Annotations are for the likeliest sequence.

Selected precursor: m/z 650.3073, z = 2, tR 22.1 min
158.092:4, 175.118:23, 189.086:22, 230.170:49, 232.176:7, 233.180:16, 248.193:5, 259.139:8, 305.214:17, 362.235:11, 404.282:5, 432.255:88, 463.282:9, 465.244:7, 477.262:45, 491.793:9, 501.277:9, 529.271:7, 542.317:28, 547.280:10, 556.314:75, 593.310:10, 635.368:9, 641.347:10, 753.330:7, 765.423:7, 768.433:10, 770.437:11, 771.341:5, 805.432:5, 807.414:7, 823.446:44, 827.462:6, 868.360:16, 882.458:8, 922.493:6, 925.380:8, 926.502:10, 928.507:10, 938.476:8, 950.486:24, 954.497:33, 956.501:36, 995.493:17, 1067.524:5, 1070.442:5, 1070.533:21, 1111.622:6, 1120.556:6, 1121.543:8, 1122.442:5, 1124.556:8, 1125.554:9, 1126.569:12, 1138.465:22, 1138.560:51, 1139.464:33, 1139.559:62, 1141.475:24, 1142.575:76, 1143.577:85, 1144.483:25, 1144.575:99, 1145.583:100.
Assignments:
432.26 y4
175.12 y1
305.21 tag ion
868.36 b4
547.28 y5
925.38 b5
259.14 y2-NH3
753.33 b3
465.24 b1
529.27 y5-H2O
158.09 y1-NH3
Peptide candidates:
  (tmtpro)-C(cam)C(cam)QDGVTR - fairly high
PTMs: a TMTpro tag on the N-terminus, carbamidomethylation on C1 and carbamidomethylation on C2; Error: -2.4 ppm; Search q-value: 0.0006; Observed mass: 1298.600 Da; Residues whose order the peaks leave open: C2-Q3, V6-T7

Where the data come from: In terms of species, the sample is from Homo sapiens. Protein digestion was performed with trypsin. The peptide ions were fragmented by HCD; the mass spectrometer was Orbitrap Exploris 480.